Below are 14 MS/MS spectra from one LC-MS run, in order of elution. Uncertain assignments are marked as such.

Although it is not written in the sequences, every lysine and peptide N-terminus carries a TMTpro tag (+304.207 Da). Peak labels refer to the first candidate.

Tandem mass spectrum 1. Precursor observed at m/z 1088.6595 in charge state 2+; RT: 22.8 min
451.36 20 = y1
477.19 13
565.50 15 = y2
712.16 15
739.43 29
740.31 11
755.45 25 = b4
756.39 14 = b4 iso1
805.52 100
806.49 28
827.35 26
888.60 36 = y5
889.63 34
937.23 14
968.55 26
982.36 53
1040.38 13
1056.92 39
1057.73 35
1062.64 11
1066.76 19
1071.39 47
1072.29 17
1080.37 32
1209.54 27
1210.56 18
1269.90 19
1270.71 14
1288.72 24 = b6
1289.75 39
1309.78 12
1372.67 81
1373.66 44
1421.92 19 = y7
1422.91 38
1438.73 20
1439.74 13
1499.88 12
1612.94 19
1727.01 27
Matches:
#1 FTSDTKPIINK [fairly confident]
Molecular formula: C81[13C]21H169N17[15N]6O27; Theoretical neutral mass: 2175.3085 Da; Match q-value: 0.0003; Neutral mass: 2175.304 Da

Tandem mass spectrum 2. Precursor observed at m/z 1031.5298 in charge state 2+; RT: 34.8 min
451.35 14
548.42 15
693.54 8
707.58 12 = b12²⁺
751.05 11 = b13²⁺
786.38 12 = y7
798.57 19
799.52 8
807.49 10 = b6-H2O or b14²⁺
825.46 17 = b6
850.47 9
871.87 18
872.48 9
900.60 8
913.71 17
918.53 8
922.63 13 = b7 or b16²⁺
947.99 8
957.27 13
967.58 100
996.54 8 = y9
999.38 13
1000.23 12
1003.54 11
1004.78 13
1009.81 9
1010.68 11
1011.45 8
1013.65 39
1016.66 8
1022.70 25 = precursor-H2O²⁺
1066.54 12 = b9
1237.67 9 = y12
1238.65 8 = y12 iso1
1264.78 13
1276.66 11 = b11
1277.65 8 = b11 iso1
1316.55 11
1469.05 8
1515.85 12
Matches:
#1 SATSSSPGSPLHSLETSL [leaning]
#2 SATSSSPGSPIHSLETSL [doubtful]
The sequence fits with Ile and with Leu.
Neutral mass: 2061.045 Da

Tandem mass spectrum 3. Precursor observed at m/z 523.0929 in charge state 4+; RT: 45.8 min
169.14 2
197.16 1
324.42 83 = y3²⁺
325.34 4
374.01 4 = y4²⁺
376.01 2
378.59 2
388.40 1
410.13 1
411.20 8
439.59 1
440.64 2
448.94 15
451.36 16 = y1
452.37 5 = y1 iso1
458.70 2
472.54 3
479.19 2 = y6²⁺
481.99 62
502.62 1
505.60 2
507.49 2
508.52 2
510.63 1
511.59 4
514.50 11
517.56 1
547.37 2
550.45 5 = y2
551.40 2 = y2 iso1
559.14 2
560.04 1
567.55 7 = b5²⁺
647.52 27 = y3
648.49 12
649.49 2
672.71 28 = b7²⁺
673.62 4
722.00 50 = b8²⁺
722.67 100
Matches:
#1 KGPELPLVPVK [confident]
Molecular formula: C80[13C]21H172N16[15N]6O23; Theoretical neutral mass: 2088.3492 Da; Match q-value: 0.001; Neutral mass: 2088.342 Da

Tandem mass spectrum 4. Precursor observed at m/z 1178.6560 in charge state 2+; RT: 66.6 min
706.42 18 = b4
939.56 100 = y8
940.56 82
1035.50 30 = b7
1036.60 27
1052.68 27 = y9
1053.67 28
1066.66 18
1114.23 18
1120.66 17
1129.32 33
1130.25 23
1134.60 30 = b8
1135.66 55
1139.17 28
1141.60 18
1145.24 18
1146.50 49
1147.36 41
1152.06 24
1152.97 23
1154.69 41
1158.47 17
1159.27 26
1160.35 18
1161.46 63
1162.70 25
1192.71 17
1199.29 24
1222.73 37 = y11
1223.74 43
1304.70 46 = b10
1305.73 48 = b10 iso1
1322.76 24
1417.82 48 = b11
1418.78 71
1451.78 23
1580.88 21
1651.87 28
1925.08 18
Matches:
#1 QSSVAEEVGLLPQQIQAVR [fairly confident]
Molecular formula: C96[13C]7H175N27[15N]2O33; Theoretical neutral mass: 2355.3083 Da; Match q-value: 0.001; Neutral mass: 2355.297 Da

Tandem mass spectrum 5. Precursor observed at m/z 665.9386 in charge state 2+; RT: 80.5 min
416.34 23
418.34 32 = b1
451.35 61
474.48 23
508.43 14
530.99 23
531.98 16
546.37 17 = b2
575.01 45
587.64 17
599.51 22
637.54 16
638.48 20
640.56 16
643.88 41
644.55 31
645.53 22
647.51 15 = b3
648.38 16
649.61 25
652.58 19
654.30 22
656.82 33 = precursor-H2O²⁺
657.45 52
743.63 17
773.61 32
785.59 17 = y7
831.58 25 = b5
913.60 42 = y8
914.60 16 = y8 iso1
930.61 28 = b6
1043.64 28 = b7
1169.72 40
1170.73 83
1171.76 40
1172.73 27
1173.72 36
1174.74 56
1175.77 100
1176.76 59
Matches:
#1 LQTLAVLLR [confident]
Molecular formula: C55[13C]7H112N14[15N]2O15; Theoretical neutral mass: 1329.8669 Da; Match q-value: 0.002; Neutral mass: 1329.863 Da

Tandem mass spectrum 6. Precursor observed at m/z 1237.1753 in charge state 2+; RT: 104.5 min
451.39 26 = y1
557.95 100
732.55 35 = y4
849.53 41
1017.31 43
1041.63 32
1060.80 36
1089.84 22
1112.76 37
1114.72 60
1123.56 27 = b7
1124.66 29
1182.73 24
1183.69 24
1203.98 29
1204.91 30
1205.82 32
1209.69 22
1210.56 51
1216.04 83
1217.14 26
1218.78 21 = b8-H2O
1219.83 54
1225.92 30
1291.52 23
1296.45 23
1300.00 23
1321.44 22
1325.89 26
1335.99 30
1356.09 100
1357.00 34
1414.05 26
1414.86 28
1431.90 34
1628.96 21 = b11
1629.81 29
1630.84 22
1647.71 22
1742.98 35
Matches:
#1 QMTTDLEIYNDLPALK [fairly confident]
Molecular formula: C98[13C]14H183N21[15N]4O34S; Theoretical neutral mass: 2472.3431 Da; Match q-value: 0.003; Neutral mass: 2472.336 Da

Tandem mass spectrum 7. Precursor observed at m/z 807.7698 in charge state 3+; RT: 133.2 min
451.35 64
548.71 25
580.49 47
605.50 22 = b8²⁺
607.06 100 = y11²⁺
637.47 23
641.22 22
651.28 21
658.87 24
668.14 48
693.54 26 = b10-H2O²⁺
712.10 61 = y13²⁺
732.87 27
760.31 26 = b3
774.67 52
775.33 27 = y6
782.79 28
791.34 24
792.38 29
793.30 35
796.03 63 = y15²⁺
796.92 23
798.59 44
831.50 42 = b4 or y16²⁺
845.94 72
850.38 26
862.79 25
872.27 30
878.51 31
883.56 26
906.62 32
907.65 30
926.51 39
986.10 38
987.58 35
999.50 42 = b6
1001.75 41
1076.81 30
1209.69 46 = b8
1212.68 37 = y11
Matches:
#1 EYYAPAPLPPGVSGFLPWR [fairly confident]
Molecular formula: C112[13C]7H170N24[15N]2O28; Theoretical neutral mass: 2420.2853 Da; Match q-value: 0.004; Neutral mass: 2420.288 Da

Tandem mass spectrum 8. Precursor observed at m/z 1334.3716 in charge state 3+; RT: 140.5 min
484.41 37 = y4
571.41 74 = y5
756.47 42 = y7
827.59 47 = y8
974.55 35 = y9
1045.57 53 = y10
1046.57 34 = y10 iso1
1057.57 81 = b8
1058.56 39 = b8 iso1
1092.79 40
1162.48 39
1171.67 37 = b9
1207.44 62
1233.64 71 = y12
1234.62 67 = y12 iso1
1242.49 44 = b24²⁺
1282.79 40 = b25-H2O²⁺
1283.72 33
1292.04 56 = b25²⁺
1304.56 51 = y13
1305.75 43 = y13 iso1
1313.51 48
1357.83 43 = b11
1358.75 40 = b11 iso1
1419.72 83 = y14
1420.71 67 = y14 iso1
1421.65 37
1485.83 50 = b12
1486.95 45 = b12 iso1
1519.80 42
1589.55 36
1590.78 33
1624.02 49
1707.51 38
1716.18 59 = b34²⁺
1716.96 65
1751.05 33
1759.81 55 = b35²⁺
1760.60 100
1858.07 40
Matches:
#1 AQAALQAVNSVQSGNLALAASAAAVDAGMAM[Oxidation]AGQSPVLR [fairly confident]
#2 AQAALQAVNSVQSGNLALAASAAAVDAGM[Oxidation]AMAGQSPVLR [doubtful]
These differ only in where the modification sits.
Molecular formula: C162[13C]7H287N49[15N]2O56S2; Theoretical neutral mass: 4000.0795 Da; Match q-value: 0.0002; Neutral mass: 4000.093 Da

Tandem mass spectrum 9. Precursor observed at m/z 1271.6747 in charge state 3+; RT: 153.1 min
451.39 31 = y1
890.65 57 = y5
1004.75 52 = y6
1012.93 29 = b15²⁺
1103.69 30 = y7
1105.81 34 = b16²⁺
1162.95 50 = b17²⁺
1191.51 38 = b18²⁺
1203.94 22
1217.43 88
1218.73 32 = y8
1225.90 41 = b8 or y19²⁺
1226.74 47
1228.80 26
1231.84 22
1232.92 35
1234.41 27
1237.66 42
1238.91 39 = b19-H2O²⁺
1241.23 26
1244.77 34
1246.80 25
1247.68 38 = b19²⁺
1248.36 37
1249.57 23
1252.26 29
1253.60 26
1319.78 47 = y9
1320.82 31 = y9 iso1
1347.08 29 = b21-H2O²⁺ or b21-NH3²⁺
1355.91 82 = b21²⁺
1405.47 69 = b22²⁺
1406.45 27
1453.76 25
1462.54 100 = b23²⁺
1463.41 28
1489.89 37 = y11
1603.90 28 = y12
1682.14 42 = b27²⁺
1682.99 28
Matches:
#1 FFTGQLLNHIASLYNWNGITDVNPENVK [fairly confident]
Molecular formula: C163[13C]14H268N40[15N]4O49; Theoretical neutral mass: 3812.0183 Da; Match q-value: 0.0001; Neutral mass: 3812.002 Da

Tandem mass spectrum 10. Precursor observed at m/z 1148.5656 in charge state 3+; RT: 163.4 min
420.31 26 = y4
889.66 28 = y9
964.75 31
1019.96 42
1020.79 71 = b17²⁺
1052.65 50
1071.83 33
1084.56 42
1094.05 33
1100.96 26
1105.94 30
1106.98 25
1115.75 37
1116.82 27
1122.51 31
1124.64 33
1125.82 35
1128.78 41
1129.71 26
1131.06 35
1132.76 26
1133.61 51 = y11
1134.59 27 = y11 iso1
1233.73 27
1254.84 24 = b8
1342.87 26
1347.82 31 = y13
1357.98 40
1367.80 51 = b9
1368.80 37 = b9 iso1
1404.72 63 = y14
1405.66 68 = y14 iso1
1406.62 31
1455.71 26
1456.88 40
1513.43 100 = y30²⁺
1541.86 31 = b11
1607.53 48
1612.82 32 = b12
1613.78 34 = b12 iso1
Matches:
#1 NTESLFEELSSAGSGLIGDVDEGADLLGMGR [fairly confident]
Molecular formula: C139[13C]7H236N36[15N]2O55S; Theoretical neutral mass: 3442.6734 Da; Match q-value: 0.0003; Neutral mass: 3442.675 Da

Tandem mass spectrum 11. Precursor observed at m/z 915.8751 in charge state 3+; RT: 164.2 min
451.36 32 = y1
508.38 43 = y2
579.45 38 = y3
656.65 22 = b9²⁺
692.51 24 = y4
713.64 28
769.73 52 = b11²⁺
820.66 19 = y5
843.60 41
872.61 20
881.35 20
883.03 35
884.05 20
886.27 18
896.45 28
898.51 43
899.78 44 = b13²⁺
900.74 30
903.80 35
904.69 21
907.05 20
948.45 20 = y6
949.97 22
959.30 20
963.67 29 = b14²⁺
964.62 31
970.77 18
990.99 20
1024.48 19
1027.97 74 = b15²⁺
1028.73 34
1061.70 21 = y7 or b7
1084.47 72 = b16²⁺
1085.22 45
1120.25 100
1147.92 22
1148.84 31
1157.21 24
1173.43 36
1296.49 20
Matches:
#1 ALVQTEDHLLLFLQQLAGK [confident]
Molecular formula: C114[13C]14H211N27[15N]4O34; Theoretical neutral mass: 2744.6086 Da; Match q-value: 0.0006; Neutral mass: 2744.603 Da

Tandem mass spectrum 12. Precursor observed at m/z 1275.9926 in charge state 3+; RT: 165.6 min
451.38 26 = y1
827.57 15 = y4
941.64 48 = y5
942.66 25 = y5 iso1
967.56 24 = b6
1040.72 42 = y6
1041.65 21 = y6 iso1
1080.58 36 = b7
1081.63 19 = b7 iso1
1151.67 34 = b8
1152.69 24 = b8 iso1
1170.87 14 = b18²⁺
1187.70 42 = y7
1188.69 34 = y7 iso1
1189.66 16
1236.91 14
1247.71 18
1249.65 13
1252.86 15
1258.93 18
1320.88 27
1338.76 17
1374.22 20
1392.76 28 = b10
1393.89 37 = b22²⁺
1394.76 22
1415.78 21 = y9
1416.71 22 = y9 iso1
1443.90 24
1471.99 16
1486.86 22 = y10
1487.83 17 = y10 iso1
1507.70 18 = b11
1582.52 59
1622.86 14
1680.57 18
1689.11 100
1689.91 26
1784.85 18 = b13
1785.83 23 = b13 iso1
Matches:
#1 SEMESVLAQLDNYGQQELADLFVNYNVK [fairly confident]
Molecular formula: C157[13C]14H267N37[15N]4O55S; Theoretical neutral mass: 3824.9428 Da; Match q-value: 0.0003; Neutral mass: 3824.956 Da

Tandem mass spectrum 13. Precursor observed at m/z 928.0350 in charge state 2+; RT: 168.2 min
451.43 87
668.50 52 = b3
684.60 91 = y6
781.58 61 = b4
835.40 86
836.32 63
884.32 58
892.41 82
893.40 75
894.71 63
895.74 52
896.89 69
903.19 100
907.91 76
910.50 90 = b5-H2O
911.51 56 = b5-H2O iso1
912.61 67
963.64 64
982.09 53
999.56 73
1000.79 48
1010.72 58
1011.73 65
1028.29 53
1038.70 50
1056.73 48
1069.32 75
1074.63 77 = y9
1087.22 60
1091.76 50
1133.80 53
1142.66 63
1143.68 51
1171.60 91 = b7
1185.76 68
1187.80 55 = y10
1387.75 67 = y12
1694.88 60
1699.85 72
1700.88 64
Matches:
#1 YAEIFQDLLALVR [fairly confident]
Molecular formula: C81[13C]7H140N18[15N]2O23; Theoretical neutral mass: 1854.0576 Da; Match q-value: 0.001; Neutral mass: 1854.055 Da

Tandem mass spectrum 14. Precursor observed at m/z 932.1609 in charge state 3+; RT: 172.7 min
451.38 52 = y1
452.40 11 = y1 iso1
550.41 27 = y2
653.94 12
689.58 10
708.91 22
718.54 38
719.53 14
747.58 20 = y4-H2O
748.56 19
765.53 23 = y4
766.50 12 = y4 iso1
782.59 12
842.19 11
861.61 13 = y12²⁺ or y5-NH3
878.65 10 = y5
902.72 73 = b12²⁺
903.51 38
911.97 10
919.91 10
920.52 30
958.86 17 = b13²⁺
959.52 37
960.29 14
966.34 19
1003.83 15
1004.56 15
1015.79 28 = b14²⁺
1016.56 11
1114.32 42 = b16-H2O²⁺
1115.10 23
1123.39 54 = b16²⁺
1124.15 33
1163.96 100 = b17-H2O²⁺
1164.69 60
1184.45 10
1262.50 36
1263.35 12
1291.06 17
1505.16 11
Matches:
#1 MEMDDFNEVFQILLNTVK [fairly confident]
Molecular formula: C113[13C]14H202N24[15N]4O37S2; Theoretical neutral mass: 2793.4578 Da; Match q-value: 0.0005; Neutral mass: 2793.461 Da

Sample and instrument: The biological material was derived from Homo sapiens. The sample: strain: HEK293T; material: cultured cells; extract: AHA-labelled newly synthesized proteins, streptavidin enrichment. The proteins underwent trypsin digestion. Instrument and fragmentation method: Orbitrap Fusion Lumos, CID. Fragments were measured at unit resolution, so match them within 0.5 m/z.